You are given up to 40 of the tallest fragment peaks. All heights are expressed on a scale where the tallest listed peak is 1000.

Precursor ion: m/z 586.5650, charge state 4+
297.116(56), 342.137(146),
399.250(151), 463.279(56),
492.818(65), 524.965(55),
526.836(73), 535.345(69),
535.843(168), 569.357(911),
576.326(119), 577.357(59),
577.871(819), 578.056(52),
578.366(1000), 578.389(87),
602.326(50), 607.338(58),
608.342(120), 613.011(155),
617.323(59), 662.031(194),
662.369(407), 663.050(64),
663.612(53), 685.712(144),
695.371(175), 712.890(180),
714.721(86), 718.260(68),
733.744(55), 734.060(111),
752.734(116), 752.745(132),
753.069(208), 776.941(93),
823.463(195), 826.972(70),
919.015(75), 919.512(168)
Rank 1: SGGSAFGQVKSSVSQIKSYGQLK 99%
Mods: none | Formula: C102H167N29O34 | Precursor mass error: +3.4 ppm | Explained intensity: 37% | Bond coverage: 11 of 22 | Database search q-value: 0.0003
Fragment matches: y(5) 608.342; y(6) 695.371; y(7) 823.463; y(10)^2 576.326; y(13)^2 712.890; y(14)^2 776.941; y(17)^2 919.015; y(17)^3 613.011; y(18)^3 662.031; y(19)^3 685.712; y(20)^3 714.721; y(22)^3 752.734; y(8)-NH3 919.512; b(5)-H2O 342.137; y(18)^3 M+1 662.369; y(22)^3 M+1 753.069

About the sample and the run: The sample derives from Mus musculus. No protease digestion was performed before the peptides were measured. Measured on timsTOF HT.